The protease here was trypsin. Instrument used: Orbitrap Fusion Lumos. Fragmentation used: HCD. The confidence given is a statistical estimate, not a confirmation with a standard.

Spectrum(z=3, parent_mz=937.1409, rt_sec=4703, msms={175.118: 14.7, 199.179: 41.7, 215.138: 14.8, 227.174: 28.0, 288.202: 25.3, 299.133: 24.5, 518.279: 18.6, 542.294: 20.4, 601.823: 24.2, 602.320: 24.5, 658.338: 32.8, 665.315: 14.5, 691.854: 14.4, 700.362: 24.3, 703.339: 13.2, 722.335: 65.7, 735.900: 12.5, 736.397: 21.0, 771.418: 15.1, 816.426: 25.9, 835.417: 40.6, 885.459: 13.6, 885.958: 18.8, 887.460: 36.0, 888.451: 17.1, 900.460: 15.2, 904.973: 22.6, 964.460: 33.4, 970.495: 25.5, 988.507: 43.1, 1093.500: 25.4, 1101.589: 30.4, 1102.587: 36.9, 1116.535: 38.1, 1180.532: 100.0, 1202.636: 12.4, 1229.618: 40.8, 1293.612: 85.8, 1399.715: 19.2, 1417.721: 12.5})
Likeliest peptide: KAM(+15.99)LQDIATLTGGTVISEEIGM(+15.99)ELEK (confident, 99%)
Modified residues: oxidation on M3 and oxidation on M22
Calculated monoisotopic mass: 2808.4137 Da
Share of listed intensity explained: 78%
Bond coverage: 15 of 25
Measured neutral mass: 2808.401 Da
Annotated peaks:
m/z 518.279: y4+
m/z 665.315: y5+ +M(+15.99)
m/z 722.335: y6+ +G
m/z 835.417: y7+ +I
m/z 964.460: y8+ +E
m/z 1093.500: y9+ +E
m/z 1180.532: y10+ +S
m/z 1293.612: y11+ +I
m/z 703.339: b6+
m/z 816.426: b7+ +I
m/z 887.460: b8+ +A
m/z 988.507: b9+ +T
m/z 1101.589: b10+ +L
m/z 1202.636: b11+ +T
m/z 601.823: b11++
m/z 1417.721: b14+ +GGT
m/z 658.338: y6-CH4SO+
m/z 771.418: y7-CH4SO+
m/z 900.460: y8-CH4SO+
m/z 1116.535: y10-CH4SO+
m/z 1229.618: y11-CH4SO+
m/z 970.495: b9-H2O+
m/z 542.294: b10-H2O++
m/z 1399.715: b14-H2O+
m/z 700.362: b14-H2O++
m/z 215.138: int(TL)
m/z 602.320: b11++ isotope
m/z 1102.587: b10+ isotope